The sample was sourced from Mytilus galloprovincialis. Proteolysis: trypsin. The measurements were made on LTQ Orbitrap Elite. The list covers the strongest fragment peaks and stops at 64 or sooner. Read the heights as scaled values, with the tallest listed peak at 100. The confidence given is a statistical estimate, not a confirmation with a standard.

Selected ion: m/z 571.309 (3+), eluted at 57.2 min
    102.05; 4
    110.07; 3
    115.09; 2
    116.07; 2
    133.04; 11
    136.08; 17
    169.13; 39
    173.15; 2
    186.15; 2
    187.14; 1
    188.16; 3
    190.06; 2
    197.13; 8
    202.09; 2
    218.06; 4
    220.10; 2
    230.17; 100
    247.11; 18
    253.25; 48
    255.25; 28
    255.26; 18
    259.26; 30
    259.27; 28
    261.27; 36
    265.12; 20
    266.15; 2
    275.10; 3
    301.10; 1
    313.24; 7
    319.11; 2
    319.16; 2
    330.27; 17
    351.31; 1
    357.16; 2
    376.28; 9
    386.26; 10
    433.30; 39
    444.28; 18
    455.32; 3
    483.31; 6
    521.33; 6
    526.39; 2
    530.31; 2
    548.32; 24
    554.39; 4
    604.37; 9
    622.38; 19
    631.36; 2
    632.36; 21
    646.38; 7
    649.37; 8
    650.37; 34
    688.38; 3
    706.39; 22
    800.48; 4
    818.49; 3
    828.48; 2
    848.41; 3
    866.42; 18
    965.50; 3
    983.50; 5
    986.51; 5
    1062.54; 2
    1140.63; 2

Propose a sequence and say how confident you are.
EYK[TMT6plex]PVC[Carbamidomethyl]GTDGK[TMT6plex]
Estimated confidence: near certain
Alternative assignments: none

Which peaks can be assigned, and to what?
102.05 -> a1, 133.04 -> C(cam) immonium, 136.08 -> Y immonium, 230.17 -> cleaved tag, 265.12 -> a2, 266.15 -> y3-NH3^2, 275.10 -> b2-H2O, 301.10 -> internal C[Carbamidomethyl]GT-H2O, 319.11 -> internal C[Carbamidomethyl]GT, 357.16 -> internal PVC[Carbamidomethyl], 376.28 -> y1, 433.30 -> y2, 530.31 -> y3-H2O, 548.32 -> y3, 554.39 -> internal K[TMT6plex]PV, 622.38 -> a3, 631.36 -> y4-H2O, 632.36 -> b3-H2O, 649.37 -> y4, 650.37 -> b3, 688.38 -> y5-H2O, 706.39 -> y5, 828.48 -> b5-H2O, 848.41 -> y6-H2O, 866.42 -> y6, 965.50 -> y7, 1062.54 -> y8

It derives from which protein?
Agrin (MGAL_10B025405, A0A8B6BVN2), residues 826 to 836.

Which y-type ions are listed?
y1, y2, y3, y4, y5, y6, y7 and y8.

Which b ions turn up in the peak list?
b3.